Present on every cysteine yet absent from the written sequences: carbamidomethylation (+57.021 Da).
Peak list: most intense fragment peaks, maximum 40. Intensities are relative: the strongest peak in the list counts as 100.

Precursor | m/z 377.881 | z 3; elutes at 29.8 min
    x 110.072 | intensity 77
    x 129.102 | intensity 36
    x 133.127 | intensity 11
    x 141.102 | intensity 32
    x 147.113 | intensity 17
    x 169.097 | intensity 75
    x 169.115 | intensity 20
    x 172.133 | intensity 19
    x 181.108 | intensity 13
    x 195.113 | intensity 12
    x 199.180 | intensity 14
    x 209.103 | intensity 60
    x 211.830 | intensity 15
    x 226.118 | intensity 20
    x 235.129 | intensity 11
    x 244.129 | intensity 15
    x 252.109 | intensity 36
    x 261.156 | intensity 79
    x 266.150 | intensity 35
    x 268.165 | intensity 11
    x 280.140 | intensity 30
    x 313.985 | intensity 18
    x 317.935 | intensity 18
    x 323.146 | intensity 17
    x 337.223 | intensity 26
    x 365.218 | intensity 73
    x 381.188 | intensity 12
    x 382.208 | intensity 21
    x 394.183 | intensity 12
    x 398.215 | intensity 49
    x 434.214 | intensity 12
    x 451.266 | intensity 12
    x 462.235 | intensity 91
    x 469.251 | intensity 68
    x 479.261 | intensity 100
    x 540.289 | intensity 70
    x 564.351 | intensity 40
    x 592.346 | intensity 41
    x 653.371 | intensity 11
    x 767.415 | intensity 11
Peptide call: PPAVNLAAHNK (0.99)
Calculated monoisotopic mass: 1130.6196 Da
Source protein: Dual E2 ubiquitin-conjugating enzyme/E3 ubiquitin-protein ligase BIRC6 (BIRC6, Q9NR09)
Taxon: Homo sapiens
Precursor neutral mass: 1130.621 Da
Residues whose order the peaks leave open: none
Assigned peaks:
b5	479.261
b5-NH3	462.235
y2	261.156
imm H	110.072
internal PA	169.097
b4	365.218
y5	540.289
y4	469.251
internal AH	209.103
y3	398.215
b6	592.346
a6	564.351
internal HN	252.109
y1-H2O	129.102
b3	266.150
internal PA-CO	141.102
internal AAH	280.140
a4	337.223
internal PAVN	382.208
y1	147.113
internal AHN	323.146
y2-NH3	244.129
internal AH-CO	181.108
b2	195.113
y3-NH3	381.188
internal AAHN	394.183
a5	451.266
y7	767.415
y4^2+	235.129
y6	653.371
internal PAV	268.165

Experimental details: The analysed material came from Homo sapiens. Sample conditions: material: T lymphocyte nuclei; extract: TiO2 phosphopeptide enrichment; silac mix: resting vs IL-2 stimulated 5 min. Note that fragmentation was by HCD.